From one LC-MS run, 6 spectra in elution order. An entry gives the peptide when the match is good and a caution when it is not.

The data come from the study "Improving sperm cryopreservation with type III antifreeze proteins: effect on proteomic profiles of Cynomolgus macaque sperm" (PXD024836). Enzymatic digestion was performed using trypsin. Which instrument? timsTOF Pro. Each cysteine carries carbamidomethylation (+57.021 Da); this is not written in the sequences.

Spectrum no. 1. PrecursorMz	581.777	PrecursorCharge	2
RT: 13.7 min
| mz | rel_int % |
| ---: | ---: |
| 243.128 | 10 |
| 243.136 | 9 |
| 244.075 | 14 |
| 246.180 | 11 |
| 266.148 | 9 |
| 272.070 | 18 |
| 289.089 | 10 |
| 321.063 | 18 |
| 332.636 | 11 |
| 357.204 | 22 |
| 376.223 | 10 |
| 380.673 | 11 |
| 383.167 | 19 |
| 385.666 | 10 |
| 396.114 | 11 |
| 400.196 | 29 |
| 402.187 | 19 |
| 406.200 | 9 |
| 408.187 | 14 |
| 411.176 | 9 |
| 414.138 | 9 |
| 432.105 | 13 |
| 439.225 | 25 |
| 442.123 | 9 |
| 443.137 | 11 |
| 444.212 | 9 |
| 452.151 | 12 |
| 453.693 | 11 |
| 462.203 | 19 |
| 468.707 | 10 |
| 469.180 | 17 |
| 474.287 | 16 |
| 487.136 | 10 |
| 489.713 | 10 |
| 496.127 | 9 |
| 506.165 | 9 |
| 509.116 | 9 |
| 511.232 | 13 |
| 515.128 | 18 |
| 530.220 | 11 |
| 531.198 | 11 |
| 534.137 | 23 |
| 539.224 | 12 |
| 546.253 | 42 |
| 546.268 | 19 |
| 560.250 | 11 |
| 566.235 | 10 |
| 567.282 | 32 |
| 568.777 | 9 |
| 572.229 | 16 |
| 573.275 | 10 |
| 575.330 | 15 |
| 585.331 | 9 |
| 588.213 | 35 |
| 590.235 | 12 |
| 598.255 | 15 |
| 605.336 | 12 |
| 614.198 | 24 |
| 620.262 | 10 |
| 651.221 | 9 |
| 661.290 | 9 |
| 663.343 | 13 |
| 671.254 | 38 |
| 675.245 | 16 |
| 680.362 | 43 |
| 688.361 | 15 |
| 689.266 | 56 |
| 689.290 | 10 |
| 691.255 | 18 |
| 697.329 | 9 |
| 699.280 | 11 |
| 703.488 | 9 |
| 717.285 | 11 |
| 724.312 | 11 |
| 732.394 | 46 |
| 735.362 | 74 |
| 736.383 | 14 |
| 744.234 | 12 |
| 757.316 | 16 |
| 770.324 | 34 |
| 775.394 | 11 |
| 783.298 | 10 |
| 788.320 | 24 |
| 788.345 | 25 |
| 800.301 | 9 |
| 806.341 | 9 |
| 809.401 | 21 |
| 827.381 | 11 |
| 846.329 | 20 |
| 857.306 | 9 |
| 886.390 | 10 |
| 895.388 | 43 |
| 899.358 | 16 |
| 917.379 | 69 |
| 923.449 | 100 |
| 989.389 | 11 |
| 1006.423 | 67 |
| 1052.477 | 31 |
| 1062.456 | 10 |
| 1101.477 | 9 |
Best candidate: ALT(-18.01)CCTVEVK
Confidence in the match: 0.90
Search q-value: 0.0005; Measured neutral mass: 1161.539 Da
Ions assigned:
246.180  y2
357.204  y3-H2O
474.287  y4
489.713  y8^2+
546.268  y9^2+
573.275  precursor-NH3^2+
575.330  y5
588.213  b5
671.254  b6-H2O
689.266  b6
735.362  y6
770.324  b7-H2O
788.345  b7
895.388  y7
899.358  b8-H2O
917.379  b8

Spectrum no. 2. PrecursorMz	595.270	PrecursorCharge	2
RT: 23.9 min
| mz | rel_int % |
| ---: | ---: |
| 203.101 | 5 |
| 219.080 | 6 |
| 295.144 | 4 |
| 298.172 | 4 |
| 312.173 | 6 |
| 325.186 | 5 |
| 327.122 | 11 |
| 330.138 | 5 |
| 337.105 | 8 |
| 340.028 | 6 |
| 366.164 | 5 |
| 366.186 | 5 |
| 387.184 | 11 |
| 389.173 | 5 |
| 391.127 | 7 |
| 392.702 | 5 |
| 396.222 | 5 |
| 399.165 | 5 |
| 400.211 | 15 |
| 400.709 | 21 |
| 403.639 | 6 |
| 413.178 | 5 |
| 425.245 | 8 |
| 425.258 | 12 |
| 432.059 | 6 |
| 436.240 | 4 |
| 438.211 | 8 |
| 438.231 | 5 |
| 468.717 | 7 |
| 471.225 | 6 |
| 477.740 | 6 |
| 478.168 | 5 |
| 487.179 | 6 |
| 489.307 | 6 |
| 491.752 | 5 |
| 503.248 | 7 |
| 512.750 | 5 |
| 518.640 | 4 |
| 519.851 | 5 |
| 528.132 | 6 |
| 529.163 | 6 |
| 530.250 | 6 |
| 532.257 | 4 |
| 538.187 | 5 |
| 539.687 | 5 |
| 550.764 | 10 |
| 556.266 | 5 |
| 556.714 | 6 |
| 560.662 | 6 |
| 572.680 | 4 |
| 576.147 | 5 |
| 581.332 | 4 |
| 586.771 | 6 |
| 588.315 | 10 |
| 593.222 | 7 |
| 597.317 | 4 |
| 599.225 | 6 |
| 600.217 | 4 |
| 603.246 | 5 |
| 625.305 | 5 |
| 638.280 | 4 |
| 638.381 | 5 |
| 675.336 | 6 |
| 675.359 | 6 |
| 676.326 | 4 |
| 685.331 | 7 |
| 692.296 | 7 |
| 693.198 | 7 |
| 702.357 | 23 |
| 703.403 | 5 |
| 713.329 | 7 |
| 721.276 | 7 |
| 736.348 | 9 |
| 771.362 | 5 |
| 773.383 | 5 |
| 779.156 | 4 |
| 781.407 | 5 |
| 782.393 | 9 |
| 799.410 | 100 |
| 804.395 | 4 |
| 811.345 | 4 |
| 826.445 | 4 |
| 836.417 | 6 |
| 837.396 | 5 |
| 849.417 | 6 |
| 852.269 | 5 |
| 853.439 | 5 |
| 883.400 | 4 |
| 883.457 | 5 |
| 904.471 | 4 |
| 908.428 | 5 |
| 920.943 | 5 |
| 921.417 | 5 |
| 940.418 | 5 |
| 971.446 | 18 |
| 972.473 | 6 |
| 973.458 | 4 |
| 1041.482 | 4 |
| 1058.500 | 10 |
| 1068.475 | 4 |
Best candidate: MSGDPNYLHR
Confidence in the match: 0.99
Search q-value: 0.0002; Measured neutral mass: 1188.525 Da; Cleavage: one end was not made by the enzyme
Ions assigned:
219.080  b2
295.144  y2-NH3
312.173  y2
391.127  b4
400.211  y6^2+
425.258  y3
586.771  precursor-NH3^2+
588.315  y4
625.305  internal PNYLH
685.331  y5-NH3
702.357  y5
782.393  y6-NH3
799.410  y6
971.446  y8
1041.482  y9-NH3
1058.500  y9

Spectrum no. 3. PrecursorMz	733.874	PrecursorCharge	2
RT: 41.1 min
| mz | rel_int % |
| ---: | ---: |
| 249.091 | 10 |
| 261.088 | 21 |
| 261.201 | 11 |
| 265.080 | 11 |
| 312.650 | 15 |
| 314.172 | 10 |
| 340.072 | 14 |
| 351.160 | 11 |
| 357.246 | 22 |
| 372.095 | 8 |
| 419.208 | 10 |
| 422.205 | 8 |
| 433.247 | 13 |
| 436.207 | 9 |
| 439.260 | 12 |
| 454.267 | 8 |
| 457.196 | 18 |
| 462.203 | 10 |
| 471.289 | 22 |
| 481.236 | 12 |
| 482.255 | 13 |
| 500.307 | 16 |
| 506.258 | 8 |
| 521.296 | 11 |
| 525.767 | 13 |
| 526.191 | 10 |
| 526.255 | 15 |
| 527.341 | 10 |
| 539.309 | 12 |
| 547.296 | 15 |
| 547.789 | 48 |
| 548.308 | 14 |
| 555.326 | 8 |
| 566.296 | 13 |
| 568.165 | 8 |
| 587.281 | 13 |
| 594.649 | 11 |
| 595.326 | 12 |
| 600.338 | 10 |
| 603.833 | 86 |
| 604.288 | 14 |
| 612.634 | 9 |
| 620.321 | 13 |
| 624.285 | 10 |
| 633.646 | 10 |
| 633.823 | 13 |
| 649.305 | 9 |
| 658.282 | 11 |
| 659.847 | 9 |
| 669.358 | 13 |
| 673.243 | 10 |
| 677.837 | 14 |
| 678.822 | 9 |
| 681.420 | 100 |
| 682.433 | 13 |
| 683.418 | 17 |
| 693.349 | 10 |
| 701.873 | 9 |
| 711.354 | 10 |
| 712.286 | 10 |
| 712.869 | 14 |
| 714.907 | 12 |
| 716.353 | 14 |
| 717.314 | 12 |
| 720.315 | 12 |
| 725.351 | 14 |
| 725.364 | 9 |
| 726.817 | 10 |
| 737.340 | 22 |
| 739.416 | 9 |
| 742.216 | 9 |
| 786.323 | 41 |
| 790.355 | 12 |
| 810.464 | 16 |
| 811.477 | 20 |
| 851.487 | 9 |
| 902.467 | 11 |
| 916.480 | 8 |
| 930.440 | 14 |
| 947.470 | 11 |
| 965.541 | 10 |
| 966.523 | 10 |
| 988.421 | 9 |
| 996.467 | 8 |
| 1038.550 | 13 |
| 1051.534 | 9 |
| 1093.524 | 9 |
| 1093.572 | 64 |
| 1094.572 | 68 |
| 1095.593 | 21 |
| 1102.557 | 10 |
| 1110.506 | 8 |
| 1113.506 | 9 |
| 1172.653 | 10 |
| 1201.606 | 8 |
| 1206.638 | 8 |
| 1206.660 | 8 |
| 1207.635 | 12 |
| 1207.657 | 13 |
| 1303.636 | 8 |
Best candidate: MEIAT(-18.01)EEPLNPIK
Confidence in the match: 0.55
Lower-ranked matches: MEIATE(-18.01)EPLNPIK (0.30)
Measured neutral mass: 1465.733 Da
Ions assigned for the first candidate:
261.088  b2
357.246  y3
454.267  y4-NH3
471.289  y4
547.296  y10^2+
595.326  y11-NH3^2+
603.833  y11^2+
659.847  y12-NH3^2+
681.420  y6
725.364  precursor-NH3^2+
786.323  b7
810.464  y7
996.467  b9
1093.572  y10
1094.572  y10 isotope
1110.506  b10
1206.660  y11

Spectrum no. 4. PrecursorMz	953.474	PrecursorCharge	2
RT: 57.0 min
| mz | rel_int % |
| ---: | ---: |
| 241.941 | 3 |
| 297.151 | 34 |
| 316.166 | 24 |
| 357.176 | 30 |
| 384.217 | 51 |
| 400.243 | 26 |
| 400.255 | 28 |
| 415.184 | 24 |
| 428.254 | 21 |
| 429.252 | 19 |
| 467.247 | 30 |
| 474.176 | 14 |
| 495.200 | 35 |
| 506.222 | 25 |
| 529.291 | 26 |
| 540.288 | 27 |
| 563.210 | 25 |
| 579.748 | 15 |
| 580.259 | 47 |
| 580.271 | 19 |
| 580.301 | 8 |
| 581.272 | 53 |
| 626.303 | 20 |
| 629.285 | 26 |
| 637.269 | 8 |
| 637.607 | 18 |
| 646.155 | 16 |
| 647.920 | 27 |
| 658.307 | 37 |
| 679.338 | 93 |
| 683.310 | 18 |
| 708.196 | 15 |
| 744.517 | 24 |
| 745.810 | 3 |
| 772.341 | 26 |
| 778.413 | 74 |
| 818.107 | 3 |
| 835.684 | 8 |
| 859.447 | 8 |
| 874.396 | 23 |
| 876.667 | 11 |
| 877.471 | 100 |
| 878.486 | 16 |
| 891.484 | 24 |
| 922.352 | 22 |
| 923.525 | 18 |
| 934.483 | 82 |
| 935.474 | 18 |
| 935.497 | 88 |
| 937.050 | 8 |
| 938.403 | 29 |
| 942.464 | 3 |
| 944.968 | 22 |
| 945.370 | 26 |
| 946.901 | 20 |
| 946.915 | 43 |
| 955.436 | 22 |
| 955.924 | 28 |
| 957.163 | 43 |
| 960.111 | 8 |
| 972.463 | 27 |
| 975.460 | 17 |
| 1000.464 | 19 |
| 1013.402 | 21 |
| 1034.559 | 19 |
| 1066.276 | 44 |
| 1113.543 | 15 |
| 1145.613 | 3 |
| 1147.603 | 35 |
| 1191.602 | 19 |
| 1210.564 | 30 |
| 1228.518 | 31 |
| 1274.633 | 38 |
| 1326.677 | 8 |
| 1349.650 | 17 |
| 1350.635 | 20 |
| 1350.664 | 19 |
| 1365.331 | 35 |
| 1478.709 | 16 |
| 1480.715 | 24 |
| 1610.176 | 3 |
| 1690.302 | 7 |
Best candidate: SLNLESDNVGVVVFGNDK
Confidence in the match: 0.85
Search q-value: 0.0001; Measured neutral mass: 1904.933 Da; Cleavage: one end was not made by the enzyme
Ions assigned:
297.151  b3-H2O
357.176  internal NLE
400.255  a4
428.254  b4
580.271  y5
626.303  b6-H2O
679.338  y6
778.413  y7
877.471  y8
934.483  y9
944.968  precursor-NH3^2+
955.436  b9-NH3
972.463  b9
1147.603  y11
1326.677  b13
1349.650  y13
1350.664  y13 isotope
1478.709  y14

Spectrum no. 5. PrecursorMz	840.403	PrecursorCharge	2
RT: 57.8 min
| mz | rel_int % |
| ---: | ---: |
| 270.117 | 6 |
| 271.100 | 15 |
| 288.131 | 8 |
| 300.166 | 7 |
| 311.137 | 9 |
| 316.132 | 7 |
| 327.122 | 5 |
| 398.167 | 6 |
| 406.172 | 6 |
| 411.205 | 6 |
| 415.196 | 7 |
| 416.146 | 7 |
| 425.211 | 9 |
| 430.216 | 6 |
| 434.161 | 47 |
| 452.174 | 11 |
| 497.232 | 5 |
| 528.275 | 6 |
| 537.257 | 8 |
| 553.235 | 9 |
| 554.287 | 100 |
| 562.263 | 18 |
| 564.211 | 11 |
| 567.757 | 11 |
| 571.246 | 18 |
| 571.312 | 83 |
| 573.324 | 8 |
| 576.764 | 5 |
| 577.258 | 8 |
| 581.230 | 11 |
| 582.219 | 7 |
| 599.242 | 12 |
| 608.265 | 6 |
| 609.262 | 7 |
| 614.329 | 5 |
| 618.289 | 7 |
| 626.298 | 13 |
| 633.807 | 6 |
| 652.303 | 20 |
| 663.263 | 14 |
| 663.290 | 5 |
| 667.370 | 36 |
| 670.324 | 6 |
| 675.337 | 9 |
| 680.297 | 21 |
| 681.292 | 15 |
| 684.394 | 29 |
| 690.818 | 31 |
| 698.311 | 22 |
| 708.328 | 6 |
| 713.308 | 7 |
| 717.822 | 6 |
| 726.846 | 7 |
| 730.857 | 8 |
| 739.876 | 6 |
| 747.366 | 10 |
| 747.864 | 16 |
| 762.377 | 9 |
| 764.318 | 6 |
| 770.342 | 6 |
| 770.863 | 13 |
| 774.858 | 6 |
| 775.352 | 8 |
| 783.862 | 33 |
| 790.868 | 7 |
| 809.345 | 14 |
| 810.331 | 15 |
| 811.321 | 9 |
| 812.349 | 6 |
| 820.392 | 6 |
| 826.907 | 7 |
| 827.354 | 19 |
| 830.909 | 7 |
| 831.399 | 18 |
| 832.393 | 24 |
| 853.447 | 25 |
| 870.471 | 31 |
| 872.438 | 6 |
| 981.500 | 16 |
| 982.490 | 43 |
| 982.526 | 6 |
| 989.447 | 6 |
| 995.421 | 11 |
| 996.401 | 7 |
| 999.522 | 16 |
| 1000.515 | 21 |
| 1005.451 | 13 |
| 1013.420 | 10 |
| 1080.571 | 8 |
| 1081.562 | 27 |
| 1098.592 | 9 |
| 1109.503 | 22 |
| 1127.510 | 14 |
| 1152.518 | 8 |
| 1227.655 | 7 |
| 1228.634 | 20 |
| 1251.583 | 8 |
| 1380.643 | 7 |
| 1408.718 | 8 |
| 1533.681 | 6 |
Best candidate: NSSYFVEWIPN(-17.03)NVK
Confidence in the match: 0.35
Lower-ranked matches: NSSYFVEWIPNN(-17.03)VK (0.35)
Measured neutral mass: 1678.791 Da
Ions assigned for the first candidate:
271.100  b3-H2O
300.166  internal WI
311.137  internal YF
398.167  internal SYF
415.196  internal VEW
434.161  b4-H2O
452.174  b4
497.232  internal SYFV
528.275  internal VEWI
537.257  y5-NH3
554.287  y5
562.263  internal FVEW
571.246  a5
581.230  b5-H2O
582.219  b5-NH3
599.242  b5
667.370  y6
680.297  b6-H2O
681.292  b6-NH3
698.311  b6
730.857  y12-H2O^2+
739.876  y12^2+
774.858  y13-NH3^2+
775.352  y13-NH3^2+ isotope
809.345  b7-H2O
810.331  b7-NH3
827.354  b7
831.399  precursor-H2O^2+
853.447  y7
982.490  y8
995.421  b8-H2O
996.401  b8-NH3
1013.420  b8
1081.562  y9
1109.503  b9-NH3
1228.634  y10
1533.681  b13

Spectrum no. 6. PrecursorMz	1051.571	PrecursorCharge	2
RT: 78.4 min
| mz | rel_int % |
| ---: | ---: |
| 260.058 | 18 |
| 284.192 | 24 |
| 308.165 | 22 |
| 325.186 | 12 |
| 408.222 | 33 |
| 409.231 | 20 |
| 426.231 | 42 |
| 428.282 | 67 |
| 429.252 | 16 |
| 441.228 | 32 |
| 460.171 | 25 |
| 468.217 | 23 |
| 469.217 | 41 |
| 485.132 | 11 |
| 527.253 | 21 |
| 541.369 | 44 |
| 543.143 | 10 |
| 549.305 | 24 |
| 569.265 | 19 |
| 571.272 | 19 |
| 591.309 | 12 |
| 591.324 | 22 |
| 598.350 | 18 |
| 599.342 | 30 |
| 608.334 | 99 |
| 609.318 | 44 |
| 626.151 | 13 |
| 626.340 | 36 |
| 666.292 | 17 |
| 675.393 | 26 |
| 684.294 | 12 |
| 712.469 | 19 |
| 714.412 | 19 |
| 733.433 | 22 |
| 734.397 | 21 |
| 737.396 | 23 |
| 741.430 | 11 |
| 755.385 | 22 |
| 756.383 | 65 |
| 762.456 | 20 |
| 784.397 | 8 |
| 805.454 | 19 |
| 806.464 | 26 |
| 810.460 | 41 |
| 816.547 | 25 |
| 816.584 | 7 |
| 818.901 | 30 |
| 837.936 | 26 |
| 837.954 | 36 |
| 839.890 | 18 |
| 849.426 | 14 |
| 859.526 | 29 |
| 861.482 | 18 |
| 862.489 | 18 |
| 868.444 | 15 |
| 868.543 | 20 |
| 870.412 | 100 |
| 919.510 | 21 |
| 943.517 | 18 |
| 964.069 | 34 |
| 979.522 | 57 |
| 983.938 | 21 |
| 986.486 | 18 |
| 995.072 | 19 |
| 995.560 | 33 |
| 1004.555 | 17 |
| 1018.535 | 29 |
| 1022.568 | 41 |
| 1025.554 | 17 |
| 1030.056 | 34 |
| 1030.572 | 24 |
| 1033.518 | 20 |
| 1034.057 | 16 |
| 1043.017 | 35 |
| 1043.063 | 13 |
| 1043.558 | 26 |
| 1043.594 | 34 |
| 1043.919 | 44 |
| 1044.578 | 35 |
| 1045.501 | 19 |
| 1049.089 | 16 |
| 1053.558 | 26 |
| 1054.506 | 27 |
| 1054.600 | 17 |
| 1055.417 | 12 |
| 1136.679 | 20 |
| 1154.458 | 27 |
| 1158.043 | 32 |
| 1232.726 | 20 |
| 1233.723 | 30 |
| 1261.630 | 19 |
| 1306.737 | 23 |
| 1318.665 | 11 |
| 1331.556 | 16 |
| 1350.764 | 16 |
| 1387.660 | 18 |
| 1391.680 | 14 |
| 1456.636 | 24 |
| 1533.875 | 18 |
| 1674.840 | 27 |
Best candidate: NPLTTVEDPYLFK(+43.01)LPALK
Confidence in the match: 0.90
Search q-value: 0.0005; Measured neutral mass: 2101.127 Da
Ions assigned:
308.165  b3-NH3
325.186  b3
408.222  b4-H2O
426.231  b4
428.282  y4
541.369  y5
598.350  a6
608.334  b6-H2O
609.318  b6-NH3
626.340  b6
712.469  y6
737.396  b7-H2O
755.385  b7
805.454  internal PYLFK(+43.01)L
837.936  b14^2+
859.526  y7
870.412  b8
1043.063  precursor-NH3^2+
1043.558  precursor-NH3^2+ isotope
1232.726  y10
1674.840  b14